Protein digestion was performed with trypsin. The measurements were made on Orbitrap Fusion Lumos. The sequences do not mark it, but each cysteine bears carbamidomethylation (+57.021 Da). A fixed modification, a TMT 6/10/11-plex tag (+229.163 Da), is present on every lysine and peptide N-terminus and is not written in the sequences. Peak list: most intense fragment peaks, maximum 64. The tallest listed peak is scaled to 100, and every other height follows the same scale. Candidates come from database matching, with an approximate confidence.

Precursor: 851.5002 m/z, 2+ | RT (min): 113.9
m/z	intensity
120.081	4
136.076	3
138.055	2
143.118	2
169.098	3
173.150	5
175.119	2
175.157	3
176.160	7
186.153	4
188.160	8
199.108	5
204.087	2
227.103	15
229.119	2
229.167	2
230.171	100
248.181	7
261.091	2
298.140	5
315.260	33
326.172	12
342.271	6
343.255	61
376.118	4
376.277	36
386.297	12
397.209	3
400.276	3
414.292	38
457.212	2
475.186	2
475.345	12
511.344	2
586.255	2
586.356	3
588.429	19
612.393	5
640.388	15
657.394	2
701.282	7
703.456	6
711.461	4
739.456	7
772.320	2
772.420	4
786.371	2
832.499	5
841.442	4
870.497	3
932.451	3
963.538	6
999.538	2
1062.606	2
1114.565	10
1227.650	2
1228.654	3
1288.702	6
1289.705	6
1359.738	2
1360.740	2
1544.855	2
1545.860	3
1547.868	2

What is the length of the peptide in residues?
Number of residues: 11.

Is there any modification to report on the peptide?
None.

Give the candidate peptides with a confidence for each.
LAPEVMEDLVK
Match confidence: 99%

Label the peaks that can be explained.
376.277 (y1+), 475.345 (y2+), 588.429 (y3+), 703.456 (y4+), 832.499 (y5+), 963.538 (y6+), 1062.606 (y7+), 1288.702 (y9+), 1359.738 (y10+), 343.255 (b1+), 414.292 (b2+), 511.344 (b3+), 640.388 (b4+), 739.456 (b5+), 870.497 (b6+), 999.538 (b7+), 1114.565 (b8+), 1227.650 (b9+), 315.260 (a1+), 386.297 (a2+), 612.393 (a4+), 711.461 (a5+), 169.098 (internal AP), 199.108 (internal PE-CO), 227.103 (internal PE), 229.119 (internal EV), 261.091 (internal ME), 298.140 (internal APE), 326.172 (internal PEV), 376.118 (internal MED), 397.209 (internal APEV), 457.212 (internal PEVM), 475.186 (internal VMED), 586.255 (internal PEVME), 701.282 (internal PEVMED), 230.171 (cleaved tag), 1228.654 (b9+ isotope), 1289.705 (y9+ isotope), 1360.740 (y10+ isotope)

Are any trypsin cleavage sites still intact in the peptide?
No missed sites.